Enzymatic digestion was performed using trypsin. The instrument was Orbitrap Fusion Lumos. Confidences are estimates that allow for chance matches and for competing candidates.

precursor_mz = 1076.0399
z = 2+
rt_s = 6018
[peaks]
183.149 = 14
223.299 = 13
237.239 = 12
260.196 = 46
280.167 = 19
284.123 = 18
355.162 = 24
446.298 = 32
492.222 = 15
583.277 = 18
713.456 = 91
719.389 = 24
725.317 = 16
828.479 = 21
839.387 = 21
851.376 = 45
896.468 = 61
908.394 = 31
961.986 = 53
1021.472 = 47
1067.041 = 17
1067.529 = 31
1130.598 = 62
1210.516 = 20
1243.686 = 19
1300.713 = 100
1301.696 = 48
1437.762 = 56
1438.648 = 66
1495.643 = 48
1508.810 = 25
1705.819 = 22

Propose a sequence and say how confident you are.
IDMPDAAHGISSQDGPLSVLK
Conf.: 99%

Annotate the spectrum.
y2 (260.196), internal-PDA (284.123), internal-PDAA (355.162), y4 (446.298), internal-PDAAH (492.222), y7 (713.456), y14(2+) (719.389), y8 (828.479), b8 (851.376), y18(2+) (896.468), b9 (908.394), y19(2+) (961.986), b10 (1021.472), prec-H2O(2+) (1067.041), prec-NH3(2+) (1067.529), y11 (1130.598), y12 (1243.686), y13 (1300.713), y14 (1437.762), b14 (1438.648), b15 (1495.643), y15 (1508.810)

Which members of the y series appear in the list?
y2, y4, y7, y8, y11, y12, y13, y14, y15, y18 and y19.

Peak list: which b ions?
b8, b9, b10, b14 and b15.

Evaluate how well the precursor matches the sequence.
-1.2 ppm, based on a calculated m/z of 1076.0412.

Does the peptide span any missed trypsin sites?
Missed cleavages: none.